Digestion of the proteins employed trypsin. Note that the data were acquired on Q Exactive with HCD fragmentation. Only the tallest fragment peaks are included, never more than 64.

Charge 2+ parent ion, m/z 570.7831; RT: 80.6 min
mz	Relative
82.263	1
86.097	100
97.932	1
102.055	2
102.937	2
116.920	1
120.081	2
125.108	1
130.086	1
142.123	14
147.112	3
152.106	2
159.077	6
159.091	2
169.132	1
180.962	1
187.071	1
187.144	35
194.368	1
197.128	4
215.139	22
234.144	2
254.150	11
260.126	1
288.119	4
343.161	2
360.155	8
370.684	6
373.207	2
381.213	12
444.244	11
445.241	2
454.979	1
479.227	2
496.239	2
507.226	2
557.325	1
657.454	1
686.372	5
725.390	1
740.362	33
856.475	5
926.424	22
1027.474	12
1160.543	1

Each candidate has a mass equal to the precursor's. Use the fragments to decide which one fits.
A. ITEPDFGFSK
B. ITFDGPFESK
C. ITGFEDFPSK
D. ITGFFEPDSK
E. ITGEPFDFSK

Answer: E
The counts of b and y ions that match are 6 for A, 5 for B, 5 for C, 5 for D and 9 for E.

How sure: high
Annotated peaks:
imm(L/I)	86.097
a2	187.144
y6	740.362
b2	215.139
y8	926.424
y9	1027.474
y3	381.213
b3-H2O	254.150
int PFD	360.155
int TG	159.077
y6++	370.684
int TGE	288.119
b2-H2O	197.128
y1	147.112
y2	234.144
y4	496.239
imm(F)	120.081
imm(E)	102.055
int PFDF	507.226
y1-NH3	130.086
int GE	187.071